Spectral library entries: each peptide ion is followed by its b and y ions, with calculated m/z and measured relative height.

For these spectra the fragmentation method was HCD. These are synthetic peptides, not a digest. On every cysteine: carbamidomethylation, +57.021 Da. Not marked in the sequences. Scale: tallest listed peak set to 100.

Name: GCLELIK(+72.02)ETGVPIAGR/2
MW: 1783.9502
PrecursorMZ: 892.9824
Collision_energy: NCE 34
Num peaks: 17
175.119 12 y1
232.140 11 y2
303.178 14 y3
331.143 4 b3
416.262 2 y4
460.186 6 b4
513.314 96 y5
573.270 3 b5
612.383 8 y6
669.404 30 y7
770.452 50 y8
899.495 56 y9
1099.611 100 y10
1212.695 46 y11
1325.779 25 y12
1454.821 12 y13
1567.905 3 y14

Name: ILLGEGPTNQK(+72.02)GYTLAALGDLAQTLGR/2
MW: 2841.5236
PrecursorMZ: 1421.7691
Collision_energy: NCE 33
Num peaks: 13
175.119 31 y1
227.175 24 b2
232.140 22 y2
645.368 35 y6
758.452 57 y7
930.500 100 y9
1043.584 56 y10
1114.621 69 y11
1185.659 79 y12
1298.743 43 y13
1399.790 62 y14
1619.875 81 y16
1819.991 30 y17

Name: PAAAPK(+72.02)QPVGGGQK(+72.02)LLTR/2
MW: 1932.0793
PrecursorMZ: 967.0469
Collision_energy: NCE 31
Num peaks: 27
169.097 10 b2
175.119 14 y1
240.134 37 b3
276.167 12 y2
311.171 21 b4
389.251 4 y3
408.224 4 b5
495.274 1 b10^2+
501.291 2 y9^2+
502.335 3 y4
608.340 8 b6
736.399 10 b7
763.438 1 y13^2+
811.965 17 y14^2+
830.509 1 y6
833.452 1 b8
847.483 3 y15^2+
887.531 2 y7
944.552 1 y8
1001.574 8 y9
1100.642 1 y10
1197.695 100 y11
1325.754 7 y12
1431.759 1 b14
1525.870 1 y13
1622.922 21 y14
1693.960 3 y15

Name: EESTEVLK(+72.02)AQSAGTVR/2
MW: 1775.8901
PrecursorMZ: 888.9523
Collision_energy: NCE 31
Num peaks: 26
175.119 17 y1
259.092 18 b2
274.187 5 y2
346.124 6 b3
375.235 3 y3
432.257 18 y4
447.172 8 b4
495.272 2 y9^2+
503.294 13 y5
551.814 1 y10^2+
576.215 15 b5
590.326 37 y6
675.283 10 b6
718.384 46 y7
788.367 5 b7
789.421 100 y8
988.483 1 b8
989.537 90 y9
1059.520 2 b9
1102.621 79 y10
1187.579 1 b10
1201.690 34 y11
1330.733 18 y12
1345.648 1 b12
1431.780 3 y13
1518.812 4 y14

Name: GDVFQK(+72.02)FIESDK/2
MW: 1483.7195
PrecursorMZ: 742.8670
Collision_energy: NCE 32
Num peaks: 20
147.113 67 y1
173.056 21 b2
262.140 24 y2
272.124 100 b3
349.172 56 y3
419.193 17 b4
478.214 64 y4
533.774 9 y8^2+
547.251 9 b5
591.298 44 y5
607.309 17 y9^2+
612.301 1 b10^2+
656.843 1 y10^2+
738.367 86 y6
747.367 6 b6
894.436 3 b7
938.483 82 y7
1007.520 1 b8
1066.542 36 y8
1213.610 40 y9

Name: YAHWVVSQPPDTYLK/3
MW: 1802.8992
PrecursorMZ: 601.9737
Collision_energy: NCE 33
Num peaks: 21
147.113 10 y1
235.108 1 b2
260.197 6 y2
329.161 2 b5^2+
368.697 6 y6^2+
372.167 30 b3
378.695 2 b6^2+
417.224 42 y7^2+
422.211 3 b7^2+
423.260 4 y3
524.308 14 y4
558.246 25 b4
639.335 6 y5
657.314 47 b5
736.388 51 y6
756.383 22 b6
833.440 100 y7
843.415 8 b7
971.473 4 b8
1048.531 3 y9
1147.599 1 y10

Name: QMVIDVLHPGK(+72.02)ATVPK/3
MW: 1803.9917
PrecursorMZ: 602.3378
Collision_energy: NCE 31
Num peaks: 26
147.113 17 y1
244.166 100 y2
260.106 16 b2
359.175 10 b3
435.258 14 y8^2+
444.282 6 y4
503.788 24 y9^2+
515.319 2 y5
545.789 1 b10^2+
560.330 6 y10^2+
587.286 1 b5
609.864 10 y11^2+
667.377 35 y12^2+
715.435 1 y6
723.919 29 y13^2+
772.456 14 y7
773.454 14 y14^2+
781.424 13 b14^2+
799.438 1 b7
838.974 1 y15^2+
869.509 54 y8
1006.568 10 y9
1033.550 1 b9
1090.571 6 b10
1119.652 3 y10
1333.747 1 y12

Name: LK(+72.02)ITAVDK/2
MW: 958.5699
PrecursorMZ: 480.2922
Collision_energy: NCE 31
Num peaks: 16
147.113 22 y1
216.626 1 y4^2+
262.140 35 y2
300.192 1 b5^2+
314.207 66 b2
361.208 14 y3
423.750 14 y7^2+
427.292 9 b3
432.245 15 y4
528.339 2 b4
533.293 45 y5
599.376 3 b5
646.377 100 y6
698.445 1 b6
813.472 1 b7
846.493 34 y7

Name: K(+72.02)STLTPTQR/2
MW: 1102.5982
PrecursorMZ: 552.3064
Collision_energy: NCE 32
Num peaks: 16
175.119 34 y1
251.143 3 y4^2+
288.155 69 b2
302.171 6 b5^2+
303.178 10 y2
389.203 41 b3
452.248 13 y8^2+
465.251 4 b8^2+
501.278 91 y4
502.287 16 b4
602.326 46 y5
603.335 17 b5
715.410 45 y6
816.457 100 y7
903.489 43 y8
929.494 2 b8

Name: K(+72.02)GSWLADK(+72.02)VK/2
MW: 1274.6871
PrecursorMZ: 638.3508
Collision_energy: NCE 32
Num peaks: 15
147.113 100 y1
246.181 12 y2
258.145 75 b2
345.177 52 b3
446.297 19 y3
561.324 17 y4
632.361 42 y5
644.340 16 b5
715.377 6 b6
745.445 57 y6
830.404 6 b7
931.525 23 y7
1018.557 30 y8
1030.520 3 b8
1075.578 33 y9

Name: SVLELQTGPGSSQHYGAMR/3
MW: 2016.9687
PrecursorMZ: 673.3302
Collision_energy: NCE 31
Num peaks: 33
175.119 38 y1
187.108 49 b2
300.192 24 b3
306.159 2 y2
367.674 1 y6^2+
377.197 3 y3
429.234 19 b4
431.703 1 y7^2+
434.218 19 y4
542.318 2 b5
547.246 5 y10^2+
595.772 37 y11^2+
597.281 19 y5
624.283 29 y12^2+
674.807 100 y13^2+
711.355 4 b14^2+
734.340 14 y6
738.836 10 y14^2+
771.425 2 b7
792.886 1 b15^2+
795.378 15 y15^2+
821.397 2 b16^2+
856.916 1 b17^2+
859.899 2 y16^2+
862.399 8 y7
916.441 12 y17^2+
925.499 1 b9
949.431 15 y8
1036.463 4 y9
1093.484 1 y10
1190.537 13 y11
1247.559 12 y12
1348.606 8 y13

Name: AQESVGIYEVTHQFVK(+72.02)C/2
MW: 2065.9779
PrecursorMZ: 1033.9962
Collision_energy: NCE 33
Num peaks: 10
200.103 100 b2
329.146 35 b3
416.178 17 b4
515.246 8 b5
572.267 10 b6
685.352 26 b7
1076.526 28 b10
1442.691 14 b13
1589.759 8 b14
1688.828 9 b15

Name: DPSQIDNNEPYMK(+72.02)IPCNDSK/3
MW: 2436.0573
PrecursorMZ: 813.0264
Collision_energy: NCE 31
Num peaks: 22
147.113 37 y1
175.090 1 y3^2+
213.087 13 b2
232.111 2 y4^2+
234.145 54 y2
300.119 11 b3
349.172 12 y3
428.178 45 b4
463.215 37 y4
541.262 56 b5
582.773 3 y9^2+
623.245 2 y5
720.298 1 y6
770.332 8 b7
884.374 24 b8
1013.417 100 b9
1033.498 4 y8
1273.533 12 b11
1404.574 8 b12
1553.697 3 y12
1604.690 1 b13
1781.783 2 y14